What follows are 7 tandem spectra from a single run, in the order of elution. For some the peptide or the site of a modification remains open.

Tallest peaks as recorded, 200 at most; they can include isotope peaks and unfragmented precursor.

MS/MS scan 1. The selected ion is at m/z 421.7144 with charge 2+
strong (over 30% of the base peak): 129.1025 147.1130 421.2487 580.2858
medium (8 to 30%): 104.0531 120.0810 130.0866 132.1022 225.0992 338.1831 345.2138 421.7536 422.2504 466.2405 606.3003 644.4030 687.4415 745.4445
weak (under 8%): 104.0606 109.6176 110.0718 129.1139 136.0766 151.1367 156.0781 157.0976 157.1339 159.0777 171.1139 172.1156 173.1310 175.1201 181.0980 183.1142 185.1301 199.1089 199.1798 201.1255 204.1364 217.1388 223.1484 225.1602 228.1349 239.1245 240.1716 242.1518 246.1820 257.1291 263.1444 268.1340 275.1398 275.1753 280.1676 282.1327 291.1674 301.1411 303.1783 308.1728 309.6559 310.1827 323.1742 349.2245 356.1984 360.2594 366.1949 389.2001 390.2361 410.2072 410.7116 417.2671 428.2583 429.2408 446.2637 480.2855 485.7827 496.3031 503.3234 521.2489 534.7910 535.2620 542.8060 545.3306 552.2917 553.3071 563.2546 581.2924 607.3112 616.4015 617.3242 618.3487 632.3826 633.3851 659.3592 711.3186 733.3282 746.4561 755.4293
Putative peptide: SHIQNMI
Confidence: high, 90%
Other possibilities: n/a
Mods: none; From protein: Large ribosomal subunit protein uL6 (rpl6, Q6LXD7); Position in protein: 73-79; Observed mass: 841.414 Da
Matched peaks:
104.0531,immonium M
110.0718,immonium H
132.1022,y1
225.0992,b2
263.1444,y2
282.1327,b5-17^2+
310.1827,a3
338.1831,b3
466.2405,b4
552.2917,a5
563.2546,b5-17
580.2858,b5
581.2924,b5 isotope
711.3186,b6

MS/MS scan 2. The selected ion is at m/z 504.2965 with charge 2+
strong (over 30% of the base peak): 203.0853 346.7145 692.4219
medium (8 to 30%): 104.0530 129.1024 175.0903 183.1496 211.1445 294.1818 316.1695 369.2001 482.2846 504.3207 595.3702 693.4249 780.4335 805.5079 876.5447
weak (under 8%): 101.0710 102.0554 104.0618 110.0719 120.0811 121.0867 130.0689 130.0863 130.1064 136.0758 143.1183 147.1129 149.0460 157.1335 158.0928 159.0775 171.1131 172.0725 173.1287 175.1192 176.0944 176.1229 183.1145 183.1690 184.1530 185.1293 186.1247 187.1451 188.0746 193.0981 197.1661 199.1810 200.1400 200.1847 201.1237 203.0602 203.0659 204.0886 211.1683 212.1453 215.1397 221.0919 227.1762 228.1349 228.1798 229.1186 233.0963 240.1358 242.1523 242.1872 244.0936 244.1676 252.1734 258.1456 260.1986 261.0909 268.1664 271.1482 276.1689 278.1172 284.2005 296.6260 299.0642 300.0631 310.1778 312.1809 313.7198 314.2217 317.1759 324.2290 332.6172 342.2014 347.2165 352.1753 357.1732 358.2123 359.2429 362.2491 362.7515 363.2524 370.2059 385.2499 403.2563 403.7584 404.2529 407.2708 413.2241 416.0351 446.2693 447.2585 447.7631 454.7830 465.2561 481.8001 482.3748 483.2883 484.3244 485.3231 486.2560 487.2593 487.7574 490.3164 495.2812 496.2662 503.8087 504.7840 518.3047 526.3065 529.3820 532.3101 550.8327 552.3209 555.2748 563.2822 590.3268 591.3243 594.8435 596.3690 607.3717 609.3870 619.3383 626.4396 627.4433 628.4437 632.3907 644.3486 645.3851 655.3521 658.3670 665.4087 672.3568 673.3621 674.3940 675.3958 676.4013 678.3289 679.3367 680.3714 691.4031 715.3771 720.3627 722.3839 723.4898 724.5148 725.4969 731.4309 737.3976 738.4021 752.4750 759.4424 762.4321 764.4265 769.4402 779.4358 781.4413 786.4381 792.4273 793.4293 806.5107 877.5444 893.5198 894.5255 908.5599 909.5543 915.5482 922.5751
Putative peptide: MALPIIGHR
Confidence: very high, 99%
Other possibilities: n/a
Mods: none; From protein: Aspartate aminotransferase (aspC, Q6M080); Position in protein: 26-34; Observed mass: 1006.578 Da
Matched peaks:
104.0530,immonium M
110.0719,immonium H
143.1183,internal IG-28
157.1335,internal AL-28
158.0928,y1-17
171.1131,internal IG
175.0903,a2
175.1192,y1
176.0944,a2 isotope
176.1229,y1 isotope
183.1496,internal LP-28
184.1530,internal LP-28 isotope
185.1293,internal AL
199.1810,internal II-28
200.1847,internal II-28 isotope
203.0853,b2
204.0886,b2 isotope
211.1445,internal LP
212.1453,internal LP isotope
227.1762,internal II
228.1798,internal II isotope
312.1809,y2
316.1695,b3
317.1759,b3 isotope
324.2290,internal LPI
346.7145,y6^2+
347.2165,y6^2+ isotope
352.1753,y3-17
369.2001,y3
370.2059,y3 isotope
403.2563,y7^2+
403.7584,y7^2+ isotope
413.2241,b4
465.2561,y4-17
482.2846,y4
483.2883,y4 isotope
526.3065,b5
595.3702,y5
596.3690,y5 isotope
675.3958,y6-17
676.4013,y6-17 isotope
692.4219,y6
693.4249,y6 isotope
805.5079,y7
806.5107,y7 isotope
876.5447,y8
877.5444,y8 isotope

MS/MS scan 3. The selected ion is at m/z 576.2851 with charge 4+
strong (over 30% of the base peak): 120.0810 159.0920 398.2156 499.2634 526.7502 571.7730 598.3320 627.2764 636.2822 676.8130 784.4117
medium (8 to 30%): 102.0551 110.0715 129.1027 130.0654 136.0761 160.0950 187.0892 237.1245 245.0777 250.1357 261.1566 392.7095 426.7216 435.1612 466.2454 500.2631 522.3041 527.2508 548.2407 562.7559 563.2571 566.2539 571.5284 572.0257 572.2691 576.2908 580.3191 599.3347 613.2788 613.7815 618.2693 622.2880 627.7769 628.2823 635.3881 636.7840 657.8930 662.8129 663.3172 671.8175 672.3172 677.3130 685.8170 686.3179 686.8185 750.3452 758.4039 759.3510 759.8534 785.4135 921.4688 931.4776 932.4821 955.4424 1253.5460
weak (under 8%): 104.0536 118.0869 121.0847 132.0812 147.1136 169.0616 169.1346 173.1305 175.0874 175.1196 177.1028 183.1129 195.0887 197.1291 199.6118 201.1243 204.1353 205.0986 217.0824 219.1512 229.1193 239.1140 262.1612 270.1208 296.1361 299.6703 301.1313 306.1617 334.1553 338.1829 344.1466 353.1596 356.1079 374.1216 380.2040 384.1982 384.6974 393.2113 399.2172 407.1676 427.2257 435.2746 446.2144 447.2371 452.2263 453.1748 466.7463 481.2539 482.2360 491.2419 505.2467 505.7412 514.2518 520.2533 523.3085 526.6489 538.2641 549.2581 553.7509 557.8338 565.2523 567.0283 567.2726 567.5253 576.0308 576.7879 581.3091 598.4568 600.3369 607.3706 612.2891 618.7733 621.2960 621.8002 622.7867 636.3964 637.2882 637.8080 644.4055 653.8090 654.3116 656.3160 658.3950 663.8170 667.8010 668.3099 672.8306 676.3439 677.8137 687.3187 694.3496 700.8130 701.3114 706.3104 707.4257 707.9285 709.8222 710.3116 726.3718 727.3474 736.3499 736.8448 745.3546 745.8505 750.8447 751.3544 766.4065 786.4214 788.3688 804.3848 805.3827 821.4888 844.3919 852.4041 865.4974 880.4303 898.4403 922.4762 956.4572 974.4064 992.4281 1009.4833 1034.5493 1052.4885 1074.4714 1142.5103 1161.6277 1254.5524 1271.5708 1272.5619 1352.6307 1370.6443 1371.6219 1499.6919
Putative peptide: EGEHIKGFEDEVFWVTHGGK isolated at M+1
Confidence: very high, 99%
Other possibilities: n/a
Mods: none; From protein: Proline--tRNA ligase (proS, Q6LZD3); Position in protein: 70-89; Observed mass: 2301.111 Da (M+1 peak)
Matched peaks:
102.0551,a1
110.0715,immonium H
120.0810,immonium F
121.0847,immonium F isotope
129.1027,y1-18
147.1136,y1
159.0920,immonium W
160.0950,immonium W isotope
169.0616,b2-18
173.1305,internal VT-28
177.1028,internal GF-28
183.1129,internal VT-18
195.0887,internal HG
199.6118,y4^2+
201.1243,internal VT
204.1353,y2
205.0986,internal GF
217.0824,internal ED-28
229.1193,internal EV
239.1140,internal TH
245.0777,internal ED
250.1357,y5^2+
261.1566,y3
262.1612,y3 isotope
296.1361,internal THG
299.6703,y6^2+
306.1617,internal FW-28
334.1553,internal FW
338.1829,internal VTH
344.1466,internal DEV
353.1596,internal THGG
356.1079,internal EDE-18
374.1216,internal EDE
380.2040,y4-18
384.1982,y7-17^2+
384.6974,y7-17^2+ isotope
392.7095,y7^2+
393.2113,y7^2+ isotope
398.2156,y4
399.2172,y4 isotope
435.1612,b4-18
453.1748,b4
466.2454,y8^2+
466.7463,y8^2+ isotope
481.2539,y5-18
482.2360,y5-17
499.2634,y5
500.2631,y5 isotope
505.2467,b9-18^2+
514.2518,b9^2+
538.2641,a5
562.7559,b10-18^2+
563.2571,b10-18^2+ isotope
566.2539,b5
571.5284,parent-18^4+
571.7730,parent-17^4+
572.0257,parent-17^4+ isotope
576.0308,parent^4+
580.3191,y6-18
581.3091,y6-17
598.3320,y6
599.3347,y6 isotope
600.3369,y6 2nd isotope
627.2764,b11-18^2+
627.7769,b11-18^2+ isotope
628.2823,b11-18^2+ 2nd isotope
636.2822,b11^2+
636.7840,b11^2+ isotope
637.2882,b11^2+ 2nd isotope
637.8080,y11^2+
676.3439,b6-18
676.8130,b12-18^2+
677.3130,b12-18^2+ isotope
677.8137,b12-18^2+ 2nd isotope
685.8170,b12^2+
686.3179,b12^2+ isotope
686.8185,b12^2+ 2nd isotope
687.3187,b12^2+ 3rd isotope
694.3496,b6
750.3452,b13-18^2+
750.8447,b13-18^2+ isotope
759.3510,b13^2+
759.8534,b13^2+ isotope
766.4065,y7-18
784.4117,y7
785.4135,y7 isotope
786.4214,y7 2nd isotope
804.3848,y14^2+
880.4303,b8-18
898.4403,b8
931.4776,y8
932.4821,y8 isotope
1009.4833,b9-18
1142.5103,b10
1253.5460,b11-18
1254.5524,b11-18 isotope
1499.6919,b13-18

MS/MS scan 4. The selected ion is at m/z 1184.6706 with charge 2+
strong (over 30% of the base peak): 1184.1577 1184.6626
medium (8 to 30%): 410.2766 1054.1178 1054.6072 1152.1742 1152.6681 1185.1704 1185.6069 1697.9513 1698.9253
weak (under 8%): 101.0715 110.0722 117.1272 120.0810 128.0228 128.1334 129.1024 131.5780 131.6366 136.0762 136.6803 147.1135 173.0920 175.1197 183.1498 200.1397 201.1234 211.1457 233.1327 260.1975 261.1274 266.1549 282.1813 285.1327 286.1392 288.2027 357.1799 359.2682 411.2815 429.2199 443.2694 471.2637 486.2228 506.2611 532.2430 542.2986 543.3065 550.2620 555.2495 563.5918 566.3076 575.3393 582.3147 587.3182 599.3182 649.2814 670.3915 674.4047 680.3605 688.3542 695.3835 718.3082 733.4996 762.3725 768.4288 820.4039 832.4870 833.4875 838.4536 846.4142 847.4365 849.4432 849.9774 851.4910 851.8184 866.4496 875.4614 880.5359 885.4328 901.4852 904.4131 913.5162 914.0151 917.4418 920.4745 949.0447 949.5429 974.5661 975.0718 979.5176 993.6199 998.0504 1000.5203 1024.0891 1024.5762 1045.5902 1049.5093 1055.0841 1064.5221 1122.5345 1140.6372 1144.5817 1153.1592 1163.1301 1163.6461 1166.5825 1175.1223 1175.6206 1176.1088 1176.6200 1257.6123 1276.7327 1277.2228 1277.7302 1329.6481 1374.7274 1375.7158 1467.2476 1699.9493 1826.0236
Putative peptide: M[Oxidation]IPIAKPILGNEEISAVTDVLK isolated at M+1
Confidence: very high, 99%
Other possibilities: n/a
Mods: oxidation on M1; From protein: DegT/DnrJ/EryC1/StrS aminotransferase (aspB-like1, Q6M0C0); Position in protein: 1-22; Observed mass: 2367.327 Da (M+1 peak)
Matched peaks:
129.1024,y1-18
147.1135,y1
233.1327,a2
260.1975,y2
261.1274,b2
282.1813,internal PIA
359.2682,y3
410.2766,internal PIAK
411.2815,internal PIAK isotope
443.2694,a4
471.2637,b4
486.2228,internal NEEI
542.2986,b5
543.3065,b5 isotope
575.3393,y5
670.3915,b6
674.4047,y6
768.4288,b14^2+
832.4870,y8
833.4875,y8 isotope
838.4536,b16-18^2+
880.5359,b8
913.5162,y17^2+
914.0151,y17^2+ isotope
949.0447,y18^2+
949.5429,y18^2+ isotope
993.6199,b9
1045.5902,y20-17^2+
1054.1178,y20^2+
1152.1742,parent-64^2+
1152.6681,parent-64^2+ isotope
1374.7274,y13
1697.9513,y16
1826.0236,y17

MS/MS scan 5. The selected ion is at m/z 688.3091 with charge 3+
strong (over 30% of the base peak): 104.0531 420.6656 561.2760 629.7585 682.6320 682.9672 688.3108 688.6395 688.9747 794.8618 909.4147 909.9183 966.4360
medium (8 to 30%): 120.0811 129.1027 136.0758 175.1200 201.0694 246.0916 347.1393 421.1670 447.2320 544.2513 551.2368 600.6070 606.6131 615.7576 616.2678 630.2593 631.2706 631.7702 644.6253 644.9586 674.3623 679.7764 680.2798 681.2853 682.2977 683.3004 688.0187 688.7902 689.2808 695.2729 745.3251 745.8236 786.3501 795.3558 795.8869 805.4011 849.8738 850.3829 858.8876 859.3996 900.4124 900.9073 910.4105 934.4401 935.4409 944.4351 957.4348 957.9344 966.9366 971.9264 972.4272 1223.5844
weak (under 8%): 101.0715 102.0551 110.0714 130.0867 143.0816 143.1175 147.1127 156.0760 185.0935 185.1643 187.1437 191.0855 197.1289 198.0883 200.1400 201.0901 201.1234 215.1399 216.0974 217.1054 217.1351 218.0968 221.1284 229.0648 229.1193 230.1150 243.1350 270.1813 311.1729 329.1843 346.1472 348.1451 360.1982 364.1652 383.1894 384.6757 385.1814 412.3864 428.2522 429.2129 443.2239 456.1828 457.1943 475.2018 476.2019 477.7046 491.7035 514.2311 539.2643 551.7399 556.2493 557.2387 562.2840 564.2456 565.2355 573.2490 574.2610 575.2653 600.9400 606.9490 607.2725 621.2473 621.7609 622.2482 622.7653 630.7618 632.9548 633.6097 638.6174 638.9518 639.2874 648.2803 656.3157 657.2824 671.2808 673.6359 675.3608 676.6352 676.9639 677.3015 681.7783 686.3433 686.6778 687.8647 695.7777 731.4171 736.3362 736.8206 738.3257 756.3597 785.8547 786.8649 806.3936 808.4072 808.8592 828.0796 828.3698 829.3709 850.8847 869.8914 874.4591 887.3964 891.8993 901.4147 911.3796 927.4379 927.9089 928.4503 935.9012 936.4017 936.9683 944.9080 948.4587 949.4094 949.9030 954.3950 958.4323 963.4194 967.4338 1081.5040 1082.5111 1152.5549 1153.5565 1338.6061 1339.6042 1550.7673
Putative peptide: MNTQVIDAAFEMINSGQR with a potassium ion in place of a proton (+37.956 Da) (unlocalised)
Confidence: moderate, 75%
Other possibilities: MNTQVLDAAFEMINSGQR with a potassium ion in place of a proton (+37.956 Da) (unlocalised) - very low, 15%
Observed mass: 2061.905 Da
Matched peaks (top candidate):
101.0715,immonium Q
102.0551,immonium E
104.0531,immonium M
120.0811,immonium F
143.0816,internal AA
175.1200,y1
198.0883,internal NT-18
216.0974,internal NT
218.0968,a2
229.0648,b2-17
230.1150,internal TQ
246.0916,b2
311.1729,internal TQV-18
329.1843,internal TQV
347.1393,b3
348.1451,b3 isotope
360.1982,y3
429.2129,y4-18
443.2239,internal NTQV
447.2320,y4
457.1943,b4-18
475.2018,b4
476.2019,b4 isotope
544.2513,y5-17
556.2493,b5-18
557.2387,b5-17
561.2760,y5
562.2840,y5 isotope
574.2610,b5
575.2653,b5 isotope
606.6131,y16^3+
606.9490,y16^3+ isotope
644.6253,y17^3+
644.9586,y17^3+ isotope
674.3623,y6
675.3608,y6 isotope
679.7764,y12-18^2+
680.2798,y12-18^2+ isotope
682.2977,parent-18^3+
682.6320,parent-17^3+
682.9672,parent-17^3+ isotope
683.3004,parent-17^3+ 2nd isotope
688.3108,parent^3+
688.6395,parent^3+ isotope
688.9747,parent^3+ 2nd isotope
736.3362,y13-18^2+
736.8206,y13-17^2+
745.3251,y13^2+
745.8236,y13^2+ isotope
785.8547,y14-18^2+
786.3501,y14-17^2+
794.8618,y14^2+
805.4011,y7
849.8738,y15-18^2+
850.3829,y15-18^2+ isotope
850.8847,y15-18^2+ 2nd isotope
858.8876,y15^2+
900.4124,y16-18^2+
900.9073,y16-17^2+
901.4147,y16-17^2+ isotope
909.4147,y16^2+
909.9183,y16^2+ isotope
911.3796,b8
934.4401,y8
935.4409,y8 isotope
957.4348,y17-18^2+
957.9344,y17-18^2+ isotope
958.4323,y17-18^2+ 2nd isotope
966.4360,y17^2+
966.9366,y17^2+ isotope
967.4338,y17^2+ 2nd isotope
1081.5040,y9
1082.5111,y9 isotope
1152.5549,y10
1153.5565,y10 isotope
1223.5844,y11

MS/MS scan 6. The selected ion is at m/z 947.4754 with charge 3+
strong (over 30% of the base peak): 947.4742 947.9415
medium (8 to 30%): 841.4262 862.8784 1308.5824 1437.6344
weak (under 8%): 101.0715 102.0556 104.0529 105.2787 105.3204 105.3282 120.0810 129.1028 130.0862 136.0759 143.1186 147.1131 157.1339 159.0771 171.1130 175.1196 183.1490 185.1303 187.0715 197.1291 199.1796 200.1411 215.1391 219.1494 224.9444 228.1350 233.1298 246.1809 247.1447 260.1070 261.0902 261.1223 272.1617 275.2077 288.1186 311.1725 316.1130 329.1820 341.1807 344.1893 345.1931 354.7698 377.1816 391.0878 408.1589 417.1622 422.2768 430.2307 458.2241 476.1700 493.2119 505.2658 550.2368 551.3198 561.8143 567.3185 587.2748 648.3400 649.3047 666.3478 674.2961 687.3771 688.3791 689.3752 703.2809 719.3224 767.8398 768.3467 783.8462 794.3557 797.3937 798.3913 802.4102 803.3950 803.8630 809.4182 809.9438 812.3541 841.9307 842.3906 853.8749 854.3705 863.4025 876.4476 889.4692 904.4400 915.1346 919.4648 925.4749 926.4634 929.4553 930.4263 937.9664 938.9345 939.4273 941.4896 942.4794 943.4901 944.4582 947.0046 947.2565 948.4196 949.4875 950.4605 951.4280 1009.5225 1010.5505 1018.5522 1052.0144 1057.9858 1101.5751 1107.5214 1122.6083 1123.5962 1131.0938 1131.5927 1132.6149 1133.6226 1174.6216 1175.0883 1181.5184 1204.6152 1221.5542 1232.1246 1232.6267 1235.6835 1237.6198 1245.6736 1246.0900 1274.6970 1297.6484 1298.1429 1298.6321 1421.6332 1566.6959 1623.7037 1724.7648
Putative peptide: VFMDSPEETYSLLALIGNTEKYAVK with a sodium ion in place of a proton (+21.982 Da) (unlocalised)
Confidence: low, 40%
Other possibilities: n/a
Observed mass: 2839.404 Da
Matched peaks:
102.0556,immonium E
104.0529,immonium M
120.0810,immonium F
129.1028,y1-18
130.0862,y1-17
136.0759,immonium Y
147.1131,y1
219.1494,a2
246.1809,y2
247.1447,b2
493.2119,b4
505.2658,y9^2+
561.8143,y10^2+
941.4896,parent-18^3+
947.4742,parent^3+
1009.5225,y9
1122.6083,y10
1131.0938,y20^2+
1131.5927,y20^2+ isotope
1174.6216,y21^2+
1232.1246,y22^2+
1232.6267,y22^2+ isotope
1235.6835,y11
1297.6484,y23^2+
1298.1429,y23^2+ isotope

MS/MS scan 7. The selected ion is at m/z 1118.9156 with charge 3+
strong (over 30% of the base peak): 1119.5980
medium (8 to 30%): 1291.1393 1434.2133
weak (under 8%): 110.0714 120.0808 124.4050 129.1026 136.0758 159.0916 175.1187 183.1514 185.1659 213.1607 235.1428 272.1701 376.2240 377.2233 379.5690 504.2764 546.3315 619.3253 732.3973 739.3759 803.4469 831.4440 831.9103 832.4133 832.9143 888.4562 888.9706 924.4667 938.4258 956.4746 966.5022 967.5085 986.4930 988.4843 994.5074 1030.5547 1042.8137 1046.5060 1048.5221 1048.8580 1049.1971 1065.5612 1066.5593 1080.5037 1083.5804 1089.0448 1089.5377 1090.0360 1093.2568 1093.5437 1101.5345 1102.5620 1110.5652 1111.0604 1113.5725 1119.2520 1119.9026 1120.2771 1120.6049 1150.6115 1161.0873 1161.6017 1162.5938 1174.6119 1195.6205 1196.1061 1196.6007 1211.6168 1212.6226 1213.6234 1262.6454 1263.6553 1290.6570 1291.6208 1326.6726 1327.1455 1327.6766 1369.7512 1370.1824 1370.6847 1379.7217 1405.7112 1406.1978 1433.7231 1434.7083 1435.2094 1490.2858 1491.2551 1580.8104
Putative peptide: VLYLGASAGTTPSHVADIAENSLVYALEFAPR with a sodium ion in place of a proton (+21.982 Da); the site is not settled
Confidence: high, 90%
Other possibilities: n/a
From protein: Fibrillarin-like rRNA/tRNA 2'-O-methyltransferase (flpA, Q6LZM7); Position in protein: 78-109; Observed mass: 3353.725 Da
Matched peaks:
110.0714,immonium H
120.0808,immonium F
136.0758,immonium Y
175.1187,y1
185.1659,a2
213.1607,b2
272.1701,y2
376.2240,b3
546.3315,b5
619.3253,y5
732.3973,y6
803.4469,y7
831.9103,b17^2+
832.4133,b17^2+ isotope
832.9143,b17^2+ 2nd isotope
888.4562,b18^2+
966.5022,y8
967.5085,y8 isotope
988.4843,b20^2+
1065.5612,y9
1066.5593,y9 isotope
1080.5037,b22-17^2+
1089.0448,b22^2+
1089.5377,b22^2+ isotope
1090.0360,b22^2+ 2nd isotope
1113.5725,b12-18
1161.0873,y21^2+
1211.6168,y22^2+
1290.6570,y24^2+
1379.7217,y12
1433.7231,y28^2+
1434.2133,y28^2+ isotope
1434.7083,y28^2+ 2nd isotope
1435.2094,y28^2+ 3rd isotope

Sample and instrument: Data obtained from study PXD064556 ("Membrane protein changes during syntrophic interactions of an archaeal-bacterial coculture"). Species listed for the study: Nitratidesulfovibrio vulgaris str. Hildenborough and Methanococcus maripaludis S2. Conditions of this sample: treatment: monoculture; material: whole cells; medium: CCMA medium, anaerobic, 37 °C; time: stationary phase. Proteins were cut into peptides with trypsin. Fragmentation by HCD; spectra measured on Orbitrap Exploris 480.